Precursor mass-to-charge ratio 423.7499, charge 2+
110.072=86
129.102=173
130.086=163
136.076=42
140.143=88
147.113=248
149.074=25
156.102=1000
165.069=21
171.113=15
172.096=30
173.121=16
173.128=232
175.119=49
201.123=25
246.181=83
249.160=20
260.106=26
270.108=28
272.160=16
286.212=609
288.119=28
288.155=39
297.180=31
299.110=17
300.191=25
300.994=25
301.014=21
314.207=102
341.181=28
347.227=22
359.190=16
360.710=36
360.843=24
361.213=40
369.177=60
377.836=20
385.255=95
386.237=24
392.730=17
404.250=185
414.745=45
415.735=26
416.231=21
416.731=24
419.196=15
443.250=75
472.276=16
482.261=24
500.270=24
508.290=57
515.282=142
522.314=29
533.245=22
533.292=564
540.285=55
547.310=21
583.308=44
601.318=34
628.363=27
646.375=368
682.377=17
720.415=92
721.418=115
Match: K(lac)LEGTVK - 0.90
PTMs: lactylation on K1 | Formula: C37H67N9O13 | Monoisotopic mass: 845.4858 Da | Precursor error: -0.7 ppm | Intensity explained: 58% | Bonds covered: 6 of 6 | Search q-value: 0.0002 | Precursor neutral mass: 845.485 Da | Order not shown by the fragments: none
Identified fragments: 147.113 is y1+; 246.181 is y2+; 347.227 is y3+; 404.250 is y4+; 533.292 is y5+; 646.375 is y6+; 314.207 is b2+; 443.250 is b3+; 500.270 is b4+; 601.318 is b5+; 129.102 is y1-H2O+; 130.086 is y1-NH3+; 386.237 is y4-H2O+; 515.282 is y5-H2O+; 628.363 is y6-H2O+; 297.180 is b2-NH3+; 482.261 is b4-H2O+; 583.308 is b5-H2O+; 682.377 is b6-H2O+; 173.128 is a1+; 286.212 is a2+; 472.276 is a4+; 414.745 is precursor-H2O++; 201.123 is int(TV); 270.108 is int(EGT-H2O); 288.119 is int(EGT)

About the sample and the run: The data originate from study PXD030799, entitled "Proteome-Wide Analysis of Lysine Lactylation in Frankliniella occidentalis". The sample is from Frankliniella sp. BIOUG14947-G11. Recorded for this sample: material: whole insect; extract: anti-lactyllysine immunoaffinity enrichment. Proteolysis was carried out with trypsin. Mass spectrometer Q Exactive HF, fragmentation HCD.